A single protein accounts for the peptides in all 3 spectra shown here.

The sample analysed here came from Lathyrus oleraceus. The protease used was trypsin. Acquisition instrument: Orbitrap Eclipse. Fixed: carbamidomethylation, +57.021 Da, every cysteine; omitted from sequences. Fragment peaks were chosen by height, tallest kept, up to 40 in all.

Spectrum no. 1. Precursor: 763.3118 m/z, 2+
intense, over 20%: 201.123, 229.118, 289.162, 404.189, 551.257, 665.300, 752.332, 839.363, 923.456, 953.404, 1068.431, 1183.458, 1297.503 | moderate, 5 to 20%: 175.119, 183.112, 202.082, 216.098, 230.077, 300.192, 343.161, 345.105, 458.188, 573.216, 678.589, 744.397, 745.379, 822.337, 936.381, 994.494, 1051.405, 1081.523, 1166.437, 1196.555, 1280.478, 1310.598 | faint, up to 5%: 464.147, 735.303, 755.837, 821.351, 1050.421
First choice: DINDDNSSNFDNR
Confidence: 0.99
Other possibilities: nothing close
Annotated peaks: 175.119 = y1 +R; 289.162 = y2 +N; 404.189 = y3 +D; 551.257 = y4 +F; 665.300 = y5 +N; 752.332 = y6 +S; 839.363 = y7 +S; 953.404 = y8 +N; 1068.431 = y9 +D; 1183.458 = y10 +D; 1297.503 = y11 +N; 229.118 = b2 +DI; 343.161 = b3 +N; 458.188 = b4 +D; 573.216 = b5 +D; 735.303 = y6-NH3; 821.351 = y7-H2O; 822.337 = y7-NH3; 936.381 = y8-NH3; 1050.421 = y9-H2O; 1051.405 = y9-NH3; 1166.437 = y10-NH3; 1280.478 = y11-NH3; 201.123 = a2; 202.082 = int(NS); 230.077 = int(ND); 345.105 = int(NDD)

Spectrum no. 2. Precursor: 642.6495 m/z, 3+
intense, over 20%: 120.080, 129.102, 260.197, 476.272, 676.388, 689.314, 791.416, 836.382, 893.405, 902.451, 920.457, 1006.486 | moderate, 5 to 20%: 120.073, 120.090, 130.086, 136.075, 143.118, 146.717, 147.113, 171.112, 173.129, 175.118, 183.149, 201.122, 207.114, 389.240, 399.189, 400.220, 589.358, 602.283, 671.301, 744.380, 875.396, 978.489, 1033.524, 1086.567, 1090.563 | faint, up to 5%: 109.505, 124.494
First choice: KGDVSDSFGIEDSLSELK
Confidence: 0.99
Other possibilities: nothing close
Annotated peaks: 147.113 = y1 +K; 260.197 = y2 +L; 389.240 = y3 +E; 476.272 = y4 +S; 589.358 = y5 +L; 676.388 = y6 +S; 791.416 = y7 +D; 920.457 = y8 +E; 1090.563 = y10 +GI; 400.220 = b4; 602.283 = b6 +SD; 689.314 = b7 +S; 836.382 = b8 +F; 893.405 = b9 +G; 1006.486 = b10 +I; 129.102 = y1-H2O; 130.086 = y1-NH3; 902.451 = y8-H2O; 671.301 = b7-H2O; 875.396 = b9-H2O; 978.489 = a10; 143.118 = int(GI-CO); 171.112 = int(GI); 173.129 = int(SL-CO); 201.122 = int(SL); 120.080 = imm. F

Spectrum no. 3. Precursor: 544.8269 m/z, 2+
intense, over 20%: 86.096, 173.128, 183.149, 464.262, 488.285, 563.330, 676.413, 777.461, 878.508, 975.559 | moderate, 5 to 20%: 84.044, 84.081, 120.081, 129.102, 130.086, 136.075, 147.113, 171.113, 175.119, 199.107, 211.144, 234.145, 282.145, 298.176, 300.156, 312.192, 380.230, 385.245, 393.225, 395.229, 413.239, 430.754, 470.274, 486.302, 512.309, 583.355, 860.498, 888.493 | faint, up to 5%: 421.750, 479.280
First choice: LPTTLVAAFR
Confidence: 0.99
Other possibilities: nothing close
Annotated peaks: 175.119 = y1 +R; 393.225 = y3 +AF; 464.262 = y4 +A; 563.330 = y5 +V; 676.413 = y6 +L; 777.461 = y7 +T; 878.508 = y8 +T; 975.559 = y9 +P; 488.285 = y9(2+); 211.144 = b2 +LP; 312.192 = b3 +T; 413.239 = b4 +T; 380.230 = y7-H2O(2+); 860.498 = y8-H2O; 430.754 = y8-H2O(2+); 479.280 = y9-H2O(2+); 395.229 = b4-H2O; 183.149 = a2; 385.245 = a4; 171.113 = int(VA); 199.107 = int(PT); 282.145 = int(PTT-H2O); 300.156 = int(PTT); 512.309 = int(PTTLV); 86.096 = imm. L/I; 120.081 = imm. F

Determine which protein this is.
Hflx-type G domain-containing protein (KIW84_060161, A0A9D4VZB2, Pisum sativum).

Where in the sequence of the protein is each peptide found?
DINDDNSSNFDNR (100-112), KGDVSDSFGIEDSLSELK (134-151), LPTTLVAAFR (380-389).

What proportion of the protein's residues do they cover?
8%, that is 41 of 544 residues.